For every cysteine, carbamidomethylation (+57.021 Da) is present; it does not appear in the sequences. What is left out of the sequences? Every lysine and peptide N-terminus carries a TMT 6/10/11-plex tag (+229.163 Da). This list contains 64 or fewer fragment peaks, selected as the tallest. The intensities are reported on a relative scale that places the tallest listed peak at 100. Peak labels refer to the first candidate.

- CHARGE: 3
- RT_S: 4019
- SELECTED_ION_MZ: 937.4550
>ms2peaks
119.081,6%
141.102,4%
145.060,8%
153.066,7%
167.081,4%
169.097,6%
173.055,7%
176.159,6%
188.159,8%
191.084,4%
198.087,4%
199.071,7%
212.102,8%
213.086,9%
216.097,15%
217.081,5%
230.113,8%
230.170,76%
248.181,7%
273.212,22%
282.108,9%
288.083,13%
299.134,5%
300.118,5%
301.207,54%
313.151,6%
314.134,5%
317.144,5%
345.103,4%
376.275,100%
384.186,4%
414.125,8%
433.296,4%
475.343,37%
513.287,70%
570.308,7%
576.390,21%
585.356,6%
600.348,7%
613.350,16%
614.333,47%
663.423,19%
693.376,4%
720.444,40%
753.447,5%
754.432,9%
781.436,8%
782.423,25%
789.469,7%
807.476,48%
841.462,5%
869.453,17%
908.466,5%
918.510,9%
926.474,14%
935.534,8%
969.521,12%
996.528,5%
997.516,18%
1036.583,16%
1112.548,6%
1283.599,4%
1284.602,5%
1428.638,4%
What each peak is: 376.275 y1, 475.343 y2, 576.390 y3, 663.423 y4, 720.444 y5, 807.476 y6, 935.534 y7, 1036.583 y8, 301.207 b1, 513.287 b3, 614.333 b4, 782.423 b6, 869.453 b7, 926.474 b8, 997.516 b9, 1112.548 b10, 1428.638 b14, 789.469 y6-H2O, 918.510 y7-NH3, 693.376 b5-H2O, 908.466 b8-H2O, 273.212 a1, 754.432 a6, 841.462 a7, 969.521 a9, 141.102 int(PA-CO), 145.060 int(SG), 169.097 int(PA), 173.055 int(N(+0.98)G), 198.087 int(SQ-H2O), 199.071 int(N(+0.98)T-H2O), 212.102 int(QT-H2O), 213.086 int(PN(+0.98)), 216.097 int(SQ), 217.081 int(N(+0.98)T), 230.113 int(QT), 288.083 int(N(+0.98)GD), 299.134 int(SQT-H2O), 313.151 int(PASG), 314.134 int(PN(+0.98)T), 317.144 int(SQT), 345.103 int(N(+0.98)GDG), 384.186 int(PASGA), 230.170 tag ion
Interpretation: APN(+0.98)TPASGAN(+0.98)GDGSMSQTQSGSTVK
Match confidence: very likely
Alternative assignments: none
Molecular formula: C108[13C]8H190N30[15N]2O46S
Calculated mass: 2809.3442 Da
Explained intensity: 86%
Cleavages seen: 17 of 24
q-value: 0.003
Protein: Protease 1 (P15636)
Position in protein: 287-311
Precursor neutral mass: 2809.343 Da

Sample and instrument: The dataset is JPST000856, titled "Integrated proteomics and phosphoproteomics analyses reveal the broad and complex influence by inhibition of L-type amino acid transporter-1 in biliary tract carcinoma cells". Sampled organism(s): Homo sapiens. Experimental condition: strain: KKU-213; material: biliary tract cancer cells; extract: whole proteome. Proteolysis was carried out with trypsin. MS used: Q Exactive.